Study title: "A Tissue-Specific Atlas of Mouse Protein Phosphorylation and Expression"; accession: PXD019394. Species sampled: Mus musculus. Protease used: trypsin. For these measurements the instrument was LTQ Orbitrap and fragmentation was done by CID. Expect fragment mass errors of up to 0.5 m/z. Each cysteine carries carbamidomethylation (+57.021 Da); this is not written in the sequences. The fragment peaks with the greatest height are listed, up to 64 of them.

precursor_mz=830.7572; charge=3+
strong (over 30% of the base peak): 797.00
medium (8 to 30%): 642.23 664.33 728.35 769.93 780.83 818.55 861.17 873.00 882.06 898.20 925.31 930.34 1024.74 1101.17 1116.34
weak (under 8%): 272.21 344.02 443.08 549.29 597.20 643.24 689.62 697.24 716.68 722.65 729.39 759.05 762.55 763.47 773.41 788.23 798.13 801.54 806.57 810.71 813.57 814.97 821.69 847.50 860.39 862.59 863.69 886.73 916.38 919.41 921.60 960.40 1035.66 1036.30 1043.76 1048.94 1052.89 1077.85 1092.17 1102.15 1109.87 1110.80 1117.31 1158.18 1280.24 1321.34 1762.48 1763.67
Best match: [+42.0106]-MLGVQAQKPPPGQWTTPPFDPR (high, 99%)
Modifications: acetylation on the N-terminus | Monoisotopic mass: 2489.2526 Da | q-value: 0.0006 | Source protein: Cytochrome c oxidase subunit 6B2 (Cox6b2, Q80ZN9) | Order not fixed by the main ion series: M1-G3, P9-Q13, P17-D20, P21-R22
Explained peaks:
m/z 272.21: y2
m/z 728.35: y6
m/z 930.34: y8
m/z 1116.34: y9
m/z 797.00: y14^2
m/z 861.17: y15^2
m/z 925.31: y16^2
m/z 960.40: y17^2
m/z 1024.74: y18^2
m/z 344.02: b3
m/z 443.08: b4
m/z 642.23: b6
m/z 898.20: b8
m/z 780.83: b14^2
m/z 882.06: b16^2
m/z 1109.87: b20^2
m/z 873.00: b16-H2O^2
m/z 1101.17: b20-H2O^2
m/z 643.24: b6+i
m/z 729.39: y6+i
m/z 1117.31: y9+i